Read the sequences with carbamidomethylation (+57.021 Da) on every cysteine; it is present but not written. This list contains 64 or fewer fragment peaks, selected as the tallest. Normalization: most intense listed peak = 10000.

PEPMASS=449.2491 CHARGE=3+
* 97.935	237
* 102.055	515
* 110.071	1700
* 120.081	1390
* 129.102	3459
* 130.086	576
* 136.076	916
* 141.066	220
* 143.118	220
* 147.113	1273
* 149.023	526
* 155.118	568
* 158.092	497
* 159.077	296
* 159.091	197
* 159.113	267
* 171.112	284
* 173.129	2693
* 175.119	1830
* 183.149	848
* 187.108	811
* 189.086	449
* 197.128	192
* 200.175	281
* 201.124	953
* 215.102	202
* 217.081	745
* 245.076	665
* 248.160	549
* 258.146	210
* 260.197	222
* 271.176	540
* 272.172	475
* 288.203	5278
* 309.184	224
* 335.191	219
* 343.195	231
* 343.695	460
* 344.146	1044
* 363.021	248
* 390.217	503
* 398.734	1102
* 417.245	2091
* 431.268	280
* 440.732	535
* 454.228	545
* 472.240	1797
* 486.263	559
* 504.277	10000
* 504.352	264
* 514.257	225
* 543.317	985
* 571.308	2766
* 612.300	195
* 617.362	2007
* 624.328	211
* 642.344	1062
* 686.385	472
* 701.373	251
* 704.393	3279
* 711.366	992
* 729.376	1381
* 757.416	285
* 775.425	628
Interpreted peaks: {"E immonium": 102.06, "int. AS-H2O": 141.07, "int. VA-CO": 143.12, "y1-NH3": 158.09, "int. AS": 159.08, "int. VA": 171.11, "int. SL-CO": 173.13, "y1": 175.12, "int. VD-CO": 187.11, "int. SE-CO": 189.09, "a2": 200.18, "int. SL": 201.12, "int. VD": 215.10, "int. SE": 217.08, "int. DE": 245.08, "int. VAS": 258.15, "y2-NH3": 271.18, "y2": 288.20, "y5++": 309.18, "b3": 343.20, "y6-H2O++": 343.70, "int. VDE": 344.15, "y3": 417.25, "b4-H2O": 454.23, "b4": 472.24, "y4-H2O": 486.26, "y4": 504.28, "b5": 571.31, "y5": 617.36, "b6-H2O": 624.33, "b6": 642.34, "y6-H2O": 686.39, "y6": 704.39, "b7-H2O": 711.37, "b7": 729.38, "y7-H2O": 757.42, "y7": 775.43}
ID: KVDEVASLSEIR
Est. probability: 99%
Chemical formula: C57H100N16O21
Matched intensity: 72%
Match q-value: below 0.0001
Source protein: Nucleoporin NSP1-like C-terminal domain-containing protein (NEMVEDRAFT_v1g233147, A7SFN3)
Residues: 469-480
Protein's organism: Nematostella vectensis

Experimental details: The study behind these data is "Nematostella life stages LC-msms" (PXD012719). Species: Nematostella vectensis. Cleavage enzyme: trypsin. Setup: Q Exactive, HCD.